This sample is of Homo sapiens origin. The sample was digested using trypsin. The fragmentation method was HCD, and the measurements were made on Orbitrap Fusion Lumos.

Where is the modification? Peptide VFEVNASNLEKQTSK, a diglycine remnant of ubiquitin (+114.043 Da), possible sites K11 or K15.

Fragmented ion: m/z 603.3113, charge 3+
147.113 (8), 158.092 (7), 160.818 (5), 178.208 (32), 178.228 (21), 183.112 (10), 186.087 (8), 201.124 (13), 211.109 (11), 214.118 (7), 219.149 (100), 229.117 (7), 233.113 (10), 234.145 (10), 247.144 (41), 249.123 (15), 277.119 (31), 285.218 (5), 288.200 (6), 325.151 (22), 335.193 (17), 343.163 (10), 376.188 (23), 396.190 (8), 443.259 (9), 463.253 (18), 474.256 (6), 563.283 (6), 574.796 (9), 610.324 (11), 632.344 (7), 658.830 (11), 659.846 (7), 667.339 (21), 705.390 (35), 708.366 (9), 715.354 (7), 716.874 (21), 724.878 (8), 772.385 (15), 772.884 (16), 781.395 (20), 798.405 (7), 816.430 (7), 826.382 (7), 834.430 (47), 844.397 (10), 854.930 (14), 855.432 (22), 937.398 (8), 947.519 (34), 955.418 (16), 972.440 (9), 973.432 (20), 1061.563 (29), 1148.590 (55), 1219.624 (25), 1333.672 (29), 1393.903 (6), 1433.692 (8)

On the basis of y2 at 234.145, y3 at 335.193 and y4 at 463.253, the site that fits is K11, not K15. The site of modification is K11; the peptide is VFEVNASNLEK(+114.04)QTSK.

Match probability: 99%
Fragment ions:
- y1, 147.113
- internal-NA-CO, 158.092
- internal-NA, 186.087
- internal-EV-CO, 201.124
- internal-EV-H2O, 211.109
- internal-VN, 214.118
- a2, 219.149
- internal-EV, 229.117
- y2, 234.145
- b2, 247.144
- internal-FE-CO, 249.123
- internal-FE, 277.119
- internal-EVN-H2O, 325.151
- y3, 335.193
- internal-EVN, 343.163
- b3, 376.188
- y4, 463.253
- y7 2+, 474.256
- y9 2+, 574.796
- y10 2+, 610.324
- y11-NH3 2+, 658.830
- y11 2+, 667.339
- y5, 705.390
- y12-NH3 2+, 708.366
- y12 2+, 716.874
- y13-H2O 2+, 772.385
- y13-NH3 2+, 772.884
- y13 2+, 781.395
- y6-H2O, 816.430
- y6, 834.430
- y14 2+, 854.930
- y14 2+ 13C, 855.432
- y7, 947.519
- y8, 1061.563
- y9, 1148.590
- y10, 1219.624
- y11, 1333.672